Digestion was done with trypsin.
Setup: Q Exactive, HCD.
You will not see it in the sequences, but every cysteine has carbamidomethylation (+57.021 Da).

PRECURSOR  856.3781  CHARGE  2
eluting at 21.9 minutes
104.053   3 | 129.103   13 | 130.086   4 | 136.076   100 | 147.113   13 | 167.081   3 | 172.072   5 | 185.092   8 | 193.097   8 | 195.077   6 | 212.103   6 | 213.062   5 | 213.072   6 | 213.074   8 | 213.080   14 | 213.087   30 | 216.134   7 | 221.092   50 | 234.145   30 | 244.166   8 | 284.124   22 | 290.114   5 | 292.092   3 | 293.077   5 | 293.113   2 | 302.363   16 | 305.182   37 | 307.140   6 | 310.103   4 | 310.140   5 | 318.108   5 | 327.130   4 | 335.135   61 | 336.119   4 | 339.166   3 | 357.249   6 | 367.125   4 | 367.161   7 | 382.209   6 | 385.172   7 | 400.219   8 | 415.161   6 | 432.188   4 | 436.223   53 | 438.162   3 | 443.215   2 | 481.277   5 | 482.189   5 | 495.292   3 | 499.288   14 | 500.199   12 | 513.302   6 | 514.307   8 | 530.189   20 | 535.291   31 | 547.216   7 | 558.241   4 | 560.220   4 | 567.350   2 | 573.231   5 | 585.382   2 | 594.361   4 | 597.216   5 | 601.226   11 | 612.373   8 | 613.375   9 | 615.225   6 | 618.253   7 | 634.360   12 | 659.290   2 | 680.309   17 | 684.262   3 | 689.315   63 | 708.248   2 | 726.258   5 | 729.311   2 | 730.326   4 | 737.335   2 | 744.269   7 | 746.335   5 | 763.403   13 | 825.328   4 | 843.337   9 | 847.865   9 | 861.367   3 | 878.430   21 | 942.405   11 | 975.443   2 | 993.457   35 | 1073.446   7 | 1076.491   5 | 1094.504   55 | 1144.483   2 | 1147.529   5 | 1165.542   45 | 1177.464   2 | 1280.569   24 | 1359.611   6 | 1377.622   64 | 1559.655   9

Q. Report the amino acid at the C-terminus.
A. K (lysine).

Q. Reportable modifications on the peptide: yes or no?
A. Nope.

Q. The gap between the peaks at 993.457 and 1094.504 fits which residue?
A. The gap amounts to 101.047; the matching residue is threonine (T) at residue mass 101.048.

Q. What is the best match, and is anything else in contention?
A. YGNPDATDDEVVMASK (confidence 0.99)

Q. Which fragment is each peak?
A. Y immonium = 136.076 | y13 = 1377.622 | y13 2+ = 689.315 | b3 = 335.135 | y10 = 1094.504 | y4 = 436.223 | b2 = 221.092 | y11 = 1165.542 | y3 = 305.182 | y9 = 993.457 | y5 = 535.291 | y2 = 234.145 | PD internal = 213.087 | y12 = 1280.569 | PDA internal = 284.124 | y8 = 878.430 | b5-NH3 = 530.189 | y13-H2O 2+ = 680.309 | y1 = 147.113 | y7 = 763.403 | y1-H2O = 129.103 | y6 = 634.360 | PDATD internal = 500.199 | b6-NH3 = 601.226 | parent-NH3 2+ = 847.865 | PD-CO internal = 185.092 | a2 = 193.097 | y2-H2O = 216.134 | b6 = 618.253 | b5 = 547.216 | PDAT internal = 385.172 | PDATDD internal = 615.225 | NP internal = 212.103 | b4-NH3 = 415.161 | y13-H2O = 1359.611 | a3 = 307.140 | y10-H2O = 1076.491 | y14 2+ = 746.335 | b3-NH3 = 318.108 | y11-H2O = 1147.529 | GN internal = 172.072 | y1-NH3 = 130.086 | b4 = 432.188 | NPD internal = 327.130 | M immonium = 104.053 | y14-H2O 2+ = 737.335 | y9-H2O = 975.443 | b11 = 1177.464 | DEVV internal = 443.215

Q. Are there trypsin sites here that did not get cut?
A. None present.

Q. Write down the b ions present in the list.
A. b2, b3, b4, b5, b6 and b11.

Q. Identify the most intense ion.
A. You are looking at Y immonium at m/z 136.076, which corresponds to the immonium ion of tyrosine.